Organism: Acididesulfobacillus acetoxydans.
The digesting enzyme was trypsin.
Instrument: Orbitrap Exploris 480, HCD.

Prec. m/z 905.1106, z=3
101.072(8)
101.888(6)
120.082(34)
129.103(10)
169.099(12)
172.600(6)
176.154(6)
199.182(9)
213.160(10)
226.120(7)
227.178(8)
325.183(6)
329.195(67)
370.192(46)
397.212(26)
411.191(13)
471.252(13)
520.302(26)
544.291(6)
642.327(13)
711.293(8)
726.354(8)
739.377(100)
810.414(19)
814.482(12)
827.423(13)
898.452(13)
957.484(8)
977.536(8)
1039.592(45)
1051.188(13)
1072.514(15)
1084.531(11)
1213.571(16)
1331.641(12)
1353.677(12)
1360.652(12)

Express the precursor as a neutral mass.
A neutral mass of 2712.310 Da follows from (m/z − 1.00728) × 3.

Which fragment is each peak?
329.195: y3+, 642.327: y6+, 739.377: y7+, 370.192: y7++, 810.414: y8+, 957.484: y9+, 1072.514: y10+, 1353.677: y13+, 213.160: b2+, 471.252: b4+, 827.423: b8+, 898.452: b9+, 1084.531: b10+, 1213.571: b11+, 1360.652: b12+, 169.099: PA internal, 397.212: PAID internal, 411.191: PPTD internal, 120.082: imm F

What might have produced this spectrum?
VIEELGGEAWEFPAIDFAPPTDPGR (very strong)

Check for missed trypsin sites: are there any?
Missed sites: 0.